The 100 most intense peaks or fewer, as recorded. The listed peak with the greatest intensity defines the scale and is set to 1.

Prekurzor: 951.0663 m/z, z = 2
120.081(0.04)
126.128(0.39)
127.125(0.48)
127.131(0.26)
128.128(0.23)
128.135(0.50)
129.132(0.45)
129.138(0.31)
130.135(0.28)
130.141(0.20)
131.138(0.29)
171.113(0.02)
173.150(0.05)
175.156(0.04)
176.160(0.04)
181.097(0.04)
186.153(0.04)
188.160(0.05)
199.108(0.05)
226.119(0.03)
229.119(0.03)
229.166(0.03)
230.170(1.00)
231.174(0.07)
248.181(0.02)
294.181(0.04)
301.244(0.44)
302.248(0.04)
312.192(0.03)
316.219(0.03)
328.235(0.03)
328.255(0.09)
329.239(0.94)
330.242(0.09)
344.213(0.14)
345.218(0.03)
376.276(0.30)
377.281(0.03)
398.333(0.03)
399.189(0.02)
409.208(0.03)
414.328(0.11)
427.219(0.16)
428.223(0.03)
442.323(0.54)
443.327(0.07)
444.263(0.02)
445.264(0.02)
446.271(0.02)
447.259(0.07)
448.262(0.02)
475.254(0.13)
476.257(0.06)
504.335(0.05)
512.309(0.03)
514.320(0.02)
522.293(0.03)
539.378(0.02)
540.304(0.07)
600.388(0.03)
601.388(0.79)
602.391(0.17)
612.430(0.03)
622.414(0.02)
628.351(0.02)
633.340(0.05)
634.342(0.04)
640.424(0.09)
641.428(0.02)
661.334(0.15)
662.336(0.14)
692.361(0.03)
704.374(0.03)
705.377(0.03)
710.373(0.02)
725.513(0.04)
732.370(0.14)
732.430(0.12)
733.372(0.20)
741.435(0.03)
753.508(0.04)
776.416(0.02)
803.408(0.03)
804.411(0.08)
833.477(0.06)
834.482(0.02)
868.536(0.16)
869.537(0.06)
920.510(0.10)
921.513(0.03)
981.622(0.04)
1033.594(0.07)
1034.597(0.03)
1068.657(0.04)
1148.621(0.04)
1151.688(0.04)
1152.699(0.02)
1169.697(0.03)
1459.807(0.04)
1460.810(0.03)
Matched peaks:
376.276	y1 +K(tmt)
504.335	y2 +Q
601.388	y3 +P
732.430	y4 +M
833.477	y5 +T
920.510	y6 +S
1033.594	y7 +L
1148.621	y8 +D
1459.807	y11 +PTI
329.239	b1 +(tmt)-V
442.323	b2 +L
539.378	b3 +P
640.424	b4 +T
753.508	b5 +I
868.536	b6 +D
981.622	b7 +L
1068.657	b8 +S
1169.697	b9 +T
622.414	b4-H2O
1151.688	b9-H2O
301.244	a1
414.328	a2
612.430	a4
725.513	a5
171.113	internal-PT-CO
181.097	internal-PT-H2O
199.108	internal-PT
226.119	internal-PQ
229.119	internal-ID
294.181	internal-LPT-H2O
312.192	internal-LPT
427.219	internal-PTID
540.304	internal-PTIDL
230.170	cleaved tag
126.128	reporter
127.125	reporter
127.131	reporter
128.128	reporter
128.135	reporter
129.132	reporter
129.138	reporter
130.135	reporter
130.141	reporter
131.138	reporter
231.174	cleaved tag 13C
302.248	a1 13C
330.242	b1 13C
377.281	y1 13C
428.223	internal-PTID 13C
443.327	b2 13C
602.391	y3 13C
641.428	b4 13C
834.482	y5 13C
869.537	b6 13C
921.513	y6 13C
1034.597	y7 13C
1152.699	b9-H2O 13C
1460.810	y11 13C
Possible identities:
* (tmt)-VLPTIDLSTMPQK(tmt) (prob. 0.99)
Mods: a TMT 6/10/11-plex tag on the N-terminus and a TMT 6/10/11-plex tag on K13 | Molecular formula: C80[13C]8H151N17[15N]2O24S | Theoretical neutral mass: 1900.1109 Da | Precursor error: +3.7 ppm | Bonds covered: 12 of 12 | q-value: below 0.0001 | Source protein: Titin (Ttn, A2ASS6) | Measured neutral mass: 1900.118 Da | Order not fixed by the main ion series: none

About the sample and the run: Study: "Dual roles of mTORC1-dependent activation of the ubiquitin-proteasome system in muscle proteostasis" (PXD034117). The sample was sourced from Mus musculus. Conditions of this sample: material: skeletal muscle. Protein cleavage by trypsin. Measurements were performed with Q Exactive HF as the instrument.